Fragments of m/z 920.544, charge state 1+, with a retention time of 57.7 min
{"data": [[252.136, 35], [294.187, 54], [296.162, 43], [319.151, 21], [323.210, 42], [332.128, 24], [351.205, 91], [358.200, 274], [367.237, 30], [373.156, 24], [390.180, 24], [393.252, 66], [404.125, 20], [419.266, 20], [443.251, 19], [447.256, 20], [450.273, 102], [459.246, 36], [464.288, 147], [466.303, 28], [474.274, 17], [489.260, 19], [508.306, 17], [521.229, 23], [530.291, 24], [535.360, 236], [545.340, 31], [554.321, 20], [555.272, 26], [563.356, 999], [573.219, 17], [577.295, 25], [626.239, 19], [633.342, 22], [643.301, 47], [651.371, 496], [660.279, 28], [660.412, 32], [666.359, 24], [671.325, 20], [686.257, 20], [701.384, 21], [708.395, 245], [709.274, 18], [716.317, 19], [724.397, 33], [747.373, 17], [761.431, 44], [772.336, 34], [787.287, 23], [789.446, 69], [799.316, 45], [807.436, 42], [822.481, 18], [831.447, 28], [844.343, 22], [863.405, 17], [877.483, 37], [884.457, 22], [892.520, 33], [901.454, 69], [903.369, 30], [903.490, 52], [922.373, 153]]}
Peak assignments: y3 at 358.200 | y5 at 554.321 | y6 at 651.371 | y7 at 708.395 | b4 at 367.237 | b5 at 464.288 | b6 at 563.356 | b7 at 660.412 | b8 at 789.446 | b6-H2O at 545.340 | a6 at 535.360 | int. GPP at 252.136 | int. PPV at 294.187 | int. GPPV at 351.205
ID: VLGPPVPEI - 0.99
Monoisotopic mass: 919.5379 Da; Protein's organism: Homo sapiens; Order taken from the database: V1-L2

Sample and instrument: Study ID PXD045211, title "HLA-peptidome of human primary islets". Species of origin: Homo sapiens. Sample details: material: pancreatic islets; clinical group: non-diabetic donor; treatment: none (untreated); extract: HLA class I-bound peptides (W6/32 immunoprecipitation). Data were acquired on peptides that had not been treated with a protease. Spectra were acquired on timsTOF SCP.